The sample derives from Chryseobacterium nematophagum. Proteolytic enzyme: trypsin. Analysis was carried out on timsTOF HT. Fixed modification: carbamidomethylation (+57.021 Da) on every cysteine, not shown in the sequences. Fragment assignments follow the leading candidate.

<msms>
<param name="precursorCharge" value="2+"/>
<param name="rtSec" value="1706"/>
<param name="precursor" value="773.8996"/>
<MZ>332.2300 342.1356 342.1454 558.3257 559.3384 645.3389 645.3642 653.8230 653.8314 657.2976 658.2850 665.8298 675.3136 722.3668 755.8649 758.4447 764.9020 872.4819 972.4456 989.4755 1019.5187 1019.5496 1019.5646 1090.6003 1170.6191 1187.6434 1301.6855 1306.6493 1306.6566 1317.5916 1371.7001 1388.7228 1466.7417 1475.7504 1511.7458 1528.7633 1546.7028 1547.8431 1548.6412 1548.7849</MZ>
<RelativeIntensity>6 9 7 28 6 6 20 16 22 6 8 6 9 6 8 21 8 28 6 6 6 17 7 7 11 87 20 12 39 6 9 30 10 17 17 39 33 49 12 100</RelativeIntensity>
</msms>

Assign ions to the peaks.
332.2300 y3+ +KGK; 558.3257 y5+ +PE; 645.3642 y6+ +S; 758.4447 y7+ +L; 872.4819 y8+ +N; 1019.5496 y9+ +F; 1090.6003 y10+ +A; 1187.6434 y11+ +P; 1301.6855 y12+ +N; 1388.7228 y13+ +S; 1475.7504 y14+ +S; 675.3136 b7+; 989.4755 b10+ +NLS; 1170.6191 y11-NH3+; 1371.7001 y13-NH3+; 342.1454 b4-H2O+; 657.2976 b7-H2O+; 658.2850 b7-NH3+; 972.4456 b10-NH3+; 764.9020 prec-H2O++

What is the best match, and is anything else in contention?
ASSNPAFNLSPEKGK
Certainty: 99%

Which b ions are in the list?
b7 and b10.

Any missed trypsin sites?
1 altogether: after K13.

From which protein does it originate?
Uncharacterized protein (D1632_06710, A0A3M7LAU8), residues 48 to 62.